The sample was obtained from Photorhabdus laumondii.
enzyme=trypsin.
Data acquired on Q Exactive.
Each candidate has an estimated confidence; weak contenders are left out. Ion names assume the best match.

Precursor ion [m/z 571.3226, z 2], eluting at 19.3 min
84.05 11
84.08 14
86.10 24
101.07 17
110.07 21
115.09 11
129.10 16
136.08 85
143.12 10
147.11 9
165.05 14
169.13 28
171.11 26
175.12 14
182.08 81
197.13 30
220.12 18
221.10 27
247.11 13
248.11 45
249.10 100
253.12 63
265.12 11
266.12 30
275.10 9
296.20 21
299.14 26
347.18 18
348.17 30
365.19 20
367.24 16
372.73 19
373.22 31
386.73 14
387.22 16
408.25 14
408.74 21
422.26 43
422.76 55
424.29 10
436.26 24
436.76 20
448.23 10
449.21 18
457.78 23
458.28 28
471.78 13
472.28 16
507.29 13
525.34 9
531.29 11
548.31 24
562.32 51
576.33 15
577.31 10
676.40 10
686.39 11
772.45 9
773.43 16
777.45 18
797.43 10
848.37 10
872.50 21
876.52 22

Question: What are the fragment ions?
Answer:
| m/z | ion |
|---|---|
| 182.08 | y1 |
| 253.12 | y2 |
| 548.31 | y5 |
| 676.40 | y6 |
| 777.45 | y7 |
| 876.52 | y8 |
| 507.29 | y9++ |
| 266.12 | b2 |
| 365.19 | b3 |
| 248.11 | b2-H2O |
| 249.10 | b2-NH3 |
| 348.17 | b3-NH3 |
| 448.23 | b4-H2O |
| 449.21 | b4-NH3 |
| 576.33 | b5-H2O |
| 577.31 | b5-NH3 |
| 772.45 | b7-H2O |
| 773.43 | b7-NH3 |
| 386.73 | b7-H2O++ |
| 387.22 | b7-NH3++ |
| 872.50 | b8-NH3 |
| 436.26 | b8-H2O++ |
| 436.76 | b8-NH3++ |
| 471.78 | b9-H2O++ |
| 472.28 | b9-NH3++ |
| 101.07 | a1 |
| 562.32 | parent-H2O++ |
| 143.12 | internal VA-CO |
| 169.13 | internal PV-CO |
| 171.11 | internal VA |
| 197.13 | internal PV |
| 296.20 | internal PVV |
| 367.24 | internal PVVA |
| 424.29 | internal KPVV |
| 84.05 | imm(Q-NH3) |
| 84.08 | imm(K-NH3) |
| 110.07 | imm(H) |
| 136.08 | imm(Y) |

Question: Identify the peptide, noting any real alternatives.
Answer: QHVTKPVVAY
Confidence in the match: 99%

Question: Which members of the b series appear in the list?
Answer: b2 and b3.

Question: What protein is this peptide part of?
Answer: Succinate--CoA ligase [ADP-forming] subunit alpha (sucD, A0A6L9JF05), residues 224 to 233.